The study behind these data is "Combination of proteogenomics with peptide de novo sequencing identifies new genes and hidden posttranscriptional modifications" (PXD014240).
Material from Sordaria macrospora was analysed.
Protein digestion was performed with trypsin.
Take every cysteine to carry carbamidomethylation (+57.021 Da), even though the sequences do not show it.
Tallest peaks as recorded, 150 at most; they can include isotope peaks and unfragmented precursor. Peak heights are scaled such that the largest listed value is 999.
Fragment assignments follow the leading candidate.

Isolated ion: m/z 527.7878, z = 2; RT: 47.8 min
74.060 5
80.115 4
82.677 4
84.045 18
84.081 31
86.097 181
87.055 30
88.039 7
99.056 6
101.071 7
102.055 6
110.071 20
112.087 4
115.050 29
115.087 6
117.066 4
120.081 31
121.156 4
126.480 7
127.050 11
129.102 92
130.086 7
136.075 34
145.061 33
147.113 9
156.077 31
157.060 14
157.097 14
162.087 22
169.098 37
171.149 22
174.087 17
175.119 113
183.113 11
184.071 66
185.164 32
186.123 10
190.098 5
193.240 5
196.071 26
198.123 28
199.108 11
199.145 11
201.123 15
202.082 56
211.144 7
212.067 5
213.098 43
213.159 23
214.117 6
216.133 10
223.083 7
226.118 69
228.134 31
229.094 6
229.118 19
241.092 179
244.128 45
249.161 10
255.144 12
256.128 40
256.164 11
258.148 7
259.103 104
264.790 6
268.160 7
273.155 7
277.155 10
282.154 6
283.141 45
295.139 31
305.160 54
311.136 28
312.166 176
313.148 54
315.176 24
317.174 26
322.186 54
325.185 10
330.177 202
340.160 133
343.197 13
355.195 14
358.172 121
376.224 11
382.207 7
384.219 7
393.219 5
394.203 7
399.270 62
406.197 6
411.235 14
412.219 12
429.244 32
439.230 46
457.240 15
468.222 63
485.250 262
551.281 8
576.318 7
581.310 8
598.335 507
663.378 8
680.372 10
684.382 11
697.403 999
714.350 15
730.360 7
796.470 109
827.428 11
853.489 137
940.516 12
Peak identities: 175.12 (y1); 322.19 (y2); 485.25 (y3); 598.34 (y4); 697.40 (y5); 796.47 (y6); 853.49 (y7); 940.52 (y8); 115.05 (b2); 202.08 (b3); 259.10 (b4); 358.17 (b5); 457.24 (b6); 305.16 (y2-NH3); 468.22 (y3-NH3); 581.31 (y4-NH3); 680.37 (y5-NH3); 184.07 (b3-H2O); 241.09 (b4-H2O); 340.16 (b5-H2O); 439.23 (b6-H2O); 87.06 (a2); 174.09 (a3); 330.18 (a5); 429.24 (a6); 117.07 (internal-GS-CO); 127.05 (internal-GS-H2O); 129.10 (internal-GV-CO); 145.06 (internal-GS); 157.10 (internal-GV); 171.15 (internal-VV-CO); 185.16 (internal-VI-CO); 199.15 (internal-VV); 213.16 (internal-VI); 226.12 (internal-SGV-H2O); 244.13 (internal-SGV); 249.16 (internal-IY-CO); 256.16 (internal-GVV); 277.16 (internal-IY); 283.14 (internal-YF-CO); 311.14 (internal-YF); 343.20 (internal-SGVV); 376.22 (internal-VIY); 86.10 (imm. L/I); 112.09 (imm. R-NH3); 120.08 (imm. F); 136.08 (imm. Y)
Likeliest peptide: GGSGVVIYFR [99%]
PTMs: none; Elemental formula: C49H75N13O13; Bond coverage: 8 of 9; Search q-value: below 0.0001; Source protein: GTP cyclohydrolase II (SMACR_07018, A0A8S8ZCW7); Order taken from the database: none